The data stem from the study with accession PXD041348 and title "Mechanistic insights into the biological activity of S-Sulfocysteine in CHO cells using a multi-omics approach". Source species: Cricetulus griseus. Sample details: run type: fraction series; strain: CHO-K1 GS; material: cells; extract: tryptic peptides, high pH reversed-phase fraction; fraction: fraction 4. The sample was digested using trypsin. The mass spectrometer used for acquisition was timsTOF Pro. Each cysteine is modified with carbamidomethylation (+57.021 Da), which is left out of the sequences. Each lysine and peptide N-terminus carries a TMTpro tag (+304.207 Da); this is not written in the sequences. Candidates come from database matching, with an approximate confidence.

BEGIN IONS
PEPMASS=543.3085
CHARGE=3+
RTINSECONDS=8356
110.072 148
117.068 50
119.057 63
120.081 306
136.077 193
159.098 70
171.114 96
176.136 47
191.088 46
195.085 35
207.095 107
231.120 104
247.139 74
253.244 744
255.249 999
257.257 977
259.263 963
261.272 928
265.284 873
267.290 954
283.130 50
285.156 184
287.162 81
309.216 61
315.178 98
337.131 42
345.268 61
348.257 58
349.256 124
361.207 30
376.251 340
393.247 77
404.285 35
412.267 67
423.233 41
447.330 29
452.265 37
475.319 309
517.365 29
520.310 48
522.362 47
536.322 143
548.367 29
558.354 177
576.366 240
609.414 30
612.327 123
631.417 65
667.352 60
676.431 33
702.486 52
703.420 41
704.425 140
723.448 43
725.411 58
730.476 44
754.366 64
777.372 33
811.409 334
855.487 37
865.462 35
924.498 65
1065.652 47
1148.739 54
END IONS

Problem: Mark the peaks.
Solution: 423.233: y3 +FTR; 536.322: y4 +L; 667.352: y5 +M; 811.409: y7 +GS; 924.498: y8 +L; 376.251: b1 +A; 475.319: b2 +V; 576.366: b3 +T; 704.425: b4 +Q; 558.354: b3-18; 348.257: a1; 447.330: a2; 548.367: a3; 676.431: a4; 120.081: F immonium

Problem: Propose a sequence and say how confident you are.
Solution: AVTQLGSMLFTR
Confidence in the match: secure, 99%

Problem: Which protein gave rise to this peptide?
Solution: O-phosphoseryl-tRNA(Sec) selenium transferase (Sepsecs, A0A8C2MZL5), residues 387 to 398 (not unique: other genes encoding it, 1).